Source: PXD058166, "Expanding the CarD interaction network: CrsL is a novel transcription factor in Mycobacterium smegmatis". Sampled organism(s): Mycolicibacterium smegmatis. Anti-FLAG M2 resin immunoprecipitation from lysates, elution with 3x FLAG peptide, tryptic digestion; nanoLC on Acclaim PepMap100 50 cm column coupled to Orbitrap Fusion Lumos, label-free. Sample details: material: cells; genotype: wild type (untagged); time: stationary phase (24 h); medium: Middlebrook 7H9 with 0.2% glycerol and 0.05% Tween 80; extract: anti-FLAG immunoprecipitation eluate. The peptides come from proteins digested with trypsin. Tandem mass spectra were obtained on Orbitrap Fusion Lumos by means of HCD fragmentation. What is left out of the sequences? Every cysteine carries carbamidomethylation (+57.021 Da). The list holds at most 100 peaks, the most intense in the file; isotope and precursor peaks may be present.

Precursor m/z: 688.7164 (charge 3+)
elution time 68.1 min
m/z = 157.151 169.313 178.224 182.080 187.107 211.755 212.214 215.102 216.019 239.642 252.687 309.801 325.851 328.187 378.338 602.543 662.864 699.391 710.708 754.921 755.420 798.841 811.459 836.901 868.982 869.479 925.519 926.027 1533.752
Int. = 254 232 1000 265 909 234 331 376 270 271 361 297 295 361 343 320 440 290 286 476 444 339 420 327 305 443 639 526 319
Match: DVLDILAGELLEKETLHR (prob. 90%)
Mods: none; Chemical formula: C91H154N24O30; Backbone bonds with an ion: 5 of 17; Taxon: Mycolicibacterium smegmatis; Stretches of unproven order: D1-V2, L6-A7, G8-R18
Fragment ions: 187.107 a2, 215.102 b2, 328.187 b3, 662.864 y11 2+, 754.921 y13 2+, 755.420 y13 2+ iso1, 811.459 y14 2+, 868.982 y15 2+, 869.479 y15 2+ iso1, 925.519 y16 2+, 926.027 y16 2+ iso1